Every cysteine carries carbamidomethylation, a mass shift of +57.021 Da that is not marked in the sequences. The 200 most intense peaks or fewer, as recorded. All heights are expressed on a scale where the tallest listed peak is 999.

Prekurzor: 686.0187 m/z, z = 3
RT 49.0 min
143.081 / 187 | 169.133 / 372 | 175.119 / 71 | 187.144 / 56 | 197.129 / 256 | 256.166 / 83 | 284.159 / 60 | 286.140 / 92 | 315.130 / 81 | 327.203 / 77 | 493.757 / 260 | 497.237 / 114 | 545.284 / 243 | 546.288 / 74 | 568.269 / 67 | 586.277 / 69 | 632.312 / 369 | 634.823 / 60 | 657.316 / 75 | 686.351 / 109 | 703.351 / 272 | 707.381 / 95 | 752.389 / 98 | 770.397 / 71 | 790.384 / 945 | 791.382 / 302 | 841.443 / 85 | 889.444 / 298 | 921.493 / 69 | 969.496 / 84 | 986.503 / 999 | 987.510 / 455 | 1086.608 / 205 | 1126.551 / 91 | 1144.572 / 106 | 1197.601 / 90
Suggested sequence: AAGDTVAALAAGTPVSASPWSR
Confidence: 0.99
Runners-up: none close
Modifications: none; Elemental formula: C89H142N26O30; Error: -2.1 ppm; Intensity explained: 91%; Bond coverage: 15 of 21; Protein match: Dihydrolipoamide dehydrogenase (RAM_10650, A0A9R0U7K6); Residues: 312-333
Fragment ions: b2 143.081, internal-PV-CO 169.133, y1 175.119, internal-PV 197.129, internal-AAL 256.166, internal-PVS 284.159, b4 315.130, internal-AALA 327.203, y9^2 493.757, b6-H2O 497.237, y4 545.284, y4 isotope 546.288, b7-H2O 568.269, b7 586.277, y5 632.312, y13-H2O^2 634.823, b8 657.316, y6 703.351, b9-H2O 752.389, b9 770.397, y7 790.384, y7 isotope 791.382, b10 841.443, y8 889.444, b12 969.496, y9 986.503, y9 isotope 987.510, y11-H2O 1126.551, y11 1144.572, y12-H2O 1197.601

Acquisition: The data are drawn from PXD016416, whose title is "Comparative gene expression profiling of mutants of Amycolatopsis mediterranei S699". The sample originates from Amycolatopsis mediterranei S699. Conditions of this sample: material: cells. Proteins were subjected to digestion with trypsin. The experiment used Q Exactive as its mass spectrometer.